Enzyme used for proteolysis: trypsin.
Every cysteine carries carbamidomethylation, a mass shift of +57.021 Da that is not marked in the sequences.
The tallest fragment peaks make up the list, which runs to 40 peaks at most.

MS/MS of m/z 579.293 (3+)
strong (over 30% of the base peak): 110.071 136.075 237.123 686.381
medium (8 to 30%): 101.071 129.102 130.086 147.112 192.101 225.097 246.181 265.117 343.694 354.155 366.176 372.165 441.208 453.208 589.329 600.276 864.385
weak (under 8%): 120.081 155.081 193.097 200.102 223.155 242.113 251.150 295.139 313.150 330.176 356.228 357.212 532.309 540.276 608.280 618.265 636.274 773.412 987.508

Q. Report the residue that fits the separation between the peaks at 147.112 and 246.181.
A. The gap comes to 99.069. The residue that fits is valine (V), residue mass 99.068.

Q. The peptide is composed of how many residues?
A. 16 residues in total.

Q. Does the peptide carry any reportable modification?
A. No, none.

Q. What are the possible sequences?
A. TYFSHIDVSPGSAQVK
How sure: 0.99

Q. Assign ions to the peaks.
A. 147.112 -> y1+, 246.181 -> y2+, 532.309 -> y5+, 589.329 -> y6+, 686.381 -> y7+, 343.694 -> y7++, 773.412 -> y8+, 987.508 -> y10+, 265.117 -> b2+, 636.274 -> b5+, 864.385 -> b7+, 129.102 -> y1-H2O+, 130.086 -> y1-NH3+, 356.228 -> y3-H2O+, 357.212 -> y3-NH3+, 618.265 -> b5-H2O+, 366.176 -> b6-H2O++, 237.123 -> a2+, 608.280 -> a5+, 155.081 -> int. PG, 200.102 -> int. AQ, 223.155 -> int. HI-CO, 225.097 -> int. SH, 242.113 -> int. SPG, 251.150 -> int. HI, 313.150 -> int. PGSA, 354.155 -> int. FSH-H2O, 372.165 -> int. FSH, 441.208 -> int. PGSAQ, 453.208 -> int. SHID, 540.276 -> int. PGSAQV, 101.071 -> Imm-Q, 110.071 -> Imm-H, 120.081 -> Imm-F, 136.075 -> Imm-Y

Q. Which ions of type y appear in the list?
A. y1, y2, y5, y6, y7, y8 and y10.

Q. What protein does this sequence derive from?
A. Hemoglobin subunit alpha-1/2 (Hba1, P01946), residues 42 to 57; number of other genes with the same peptide: 5.